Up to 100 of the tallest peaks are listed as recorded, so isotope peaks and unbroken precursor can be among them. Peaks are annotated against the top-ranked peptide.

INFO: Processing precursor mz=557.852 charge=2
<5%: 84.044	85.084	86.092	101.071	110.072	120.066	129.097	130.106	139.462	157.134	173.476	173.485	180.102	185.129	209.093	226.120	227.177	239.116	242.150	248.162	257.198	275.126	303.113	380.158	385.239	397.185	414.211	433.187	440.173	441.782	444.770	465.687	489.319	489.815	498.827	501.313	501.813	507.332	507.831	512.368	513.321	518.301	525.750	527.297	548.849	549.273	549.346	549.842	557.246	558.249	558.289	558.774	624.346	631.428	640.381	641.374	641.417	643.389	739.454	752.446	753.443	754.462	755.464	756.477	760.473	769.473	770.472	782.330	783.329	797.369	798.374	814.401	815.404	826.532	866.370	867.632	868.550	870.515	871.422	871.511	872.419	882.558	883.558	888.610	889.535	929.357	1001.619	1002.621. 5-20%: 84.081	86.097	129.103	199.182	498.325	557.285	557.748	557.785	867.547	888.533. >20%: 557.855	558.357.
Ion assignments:
120.066 y1
248.162 y2
631.428 y5
760.473 y6
888.533 y7
444.770 y7²⁺
1001.619 y8
501.313 y8²⁺
227.177 b2
640.381 b5
739.454 b6
867.547 b7
498.325 b8²⁺
870.515 y7-H2O
871.511 y7-NH3
489.319 b8-H2O²⁺
489.815 b8-NH3²⁺
199.182 a2
548.849 prec-H2O²⁺
557.855 prec²⁺
242.150 int(LQ)
257.198 int(KK)
414.211 int(QER)
512.368 int(RVKK)
513.321 int(ERVK)
527.297 int(LQER)
84.044 imm E-H2O
84.081 imm K-NH3
86.097 imm L/I
101.071 imm Q
85.084 imm K-NH3 isotope
498.827 b8²⁺ isotope
501.813 y8²⁺ isotope
549.346 prec-H2O²⁺ isotope
558.357 prec²⁺ isotope
868.550 b7 isotope
889.535 y7 isotope
1002.621 y8 isotope
Proposed sequence: ILQERVKKT
Match confidence: high
Modifications: none | Theoretical neutral mass: 1113.6870 Da | Explained intensity: 68% | Bonds covered: 8 of 8 | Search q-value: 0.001 | Residues the ladder does not order: none

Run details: The sample material stems from Homo sapiens. Keep in mind that nobody digested this sample with a protease before measuring it. The measurements used Orbitrap Fusion as the mass spectrometer and HCD for fragmentation.